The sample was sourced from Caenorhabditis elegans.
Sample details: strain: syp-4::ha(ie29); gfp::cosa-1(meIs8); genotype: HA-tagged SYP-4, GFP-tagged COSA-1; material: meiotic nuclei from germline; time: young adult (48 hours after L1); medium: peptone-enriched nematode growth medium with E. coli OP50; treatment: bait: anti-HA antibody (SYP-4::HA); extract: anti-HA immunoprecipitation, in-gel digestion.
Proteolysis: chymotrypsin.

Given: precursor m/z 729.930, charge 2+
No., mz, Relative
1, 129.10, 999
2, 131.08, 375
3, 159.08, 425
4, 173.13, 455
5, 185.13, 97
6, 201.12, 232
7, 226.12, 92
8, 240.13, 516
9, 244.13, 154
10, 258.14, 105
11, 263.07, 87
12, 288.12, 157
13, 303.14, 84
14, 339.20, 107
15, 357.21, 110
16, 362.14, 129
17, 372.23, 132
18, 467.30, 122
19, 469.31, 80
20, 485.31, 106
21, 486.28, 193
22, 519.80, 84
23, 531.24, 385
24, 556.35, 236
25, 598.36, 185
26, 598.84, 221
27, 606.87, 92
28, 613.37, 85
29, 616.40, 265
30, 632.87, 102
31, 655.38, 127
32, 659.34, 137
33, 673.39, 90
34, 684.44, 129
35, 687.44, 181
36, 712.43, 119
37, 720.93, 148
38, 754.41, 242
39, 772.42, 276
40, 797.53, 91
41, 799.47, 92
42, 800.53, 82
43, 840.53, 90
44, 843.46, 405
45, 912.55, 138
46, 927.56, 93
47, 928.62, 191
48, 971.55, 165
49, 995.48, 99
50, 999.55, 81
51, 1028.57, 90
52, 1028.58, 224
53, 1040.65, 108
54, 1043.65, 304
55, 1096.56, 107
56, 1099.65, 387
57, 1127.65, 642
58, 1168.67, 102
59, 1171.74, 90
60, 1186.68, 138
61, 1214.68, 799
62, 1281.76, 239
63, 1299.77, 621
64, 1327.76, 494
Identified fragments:
| m/z | ion |
|---|---|
| 616.40 | y6 |
| 687.44 | y7 |
| 800.53 | y8 |
| 928.62 | y9 |
| 1043.65 | y10 |
| 1171.74 | y11 |
| 159.08 | b2 |
| 288.12 | b3 |
| 531.24 | b5 |
| 659.34 | b6 |
| 772.42 | b7 |
| 843.46 | b8 |
| 971.55 | b9 |
| 486.28 | b9++ |
| 1028.57 | b10 |
| 1127.65 | b11 |
| 1214.68 | b12 |
| 1327.76 | b13 |
| 754.41 | b7-H2O |
| 598.84 | b12-H2O++ |
| 655.38 | b13-H2O++ |
| 131.08 | a2 |
| 1099.65 | a11 |
| 1186.68 | a12 |
| 1299.77 | a13 |
| 720.93 | precursor-H2O++ |
| 173.13 | int(SI-CO) |
| 185.13 | int(LA) |
| 201.12 | int(SI) |
| 240.13 | int(EK-H2O) |
| 244.13 | int(KD) |
| 258.14 | int(EK) |
| 357.21 | int(DKL) |
| 372.23 | int(KDK) |
| 485.31 | int(KDKL) |
Match: SAEKDKLAKGVSIL (very strong, 99%)
Calculated monoisotopic mass: 1457.8453 Da
Cleavages seen: 12 of 13
Species: Caenorhabditis elegans
Cleavage: one end was not made by the enzyme
Residues the ladder does not order: S1-A2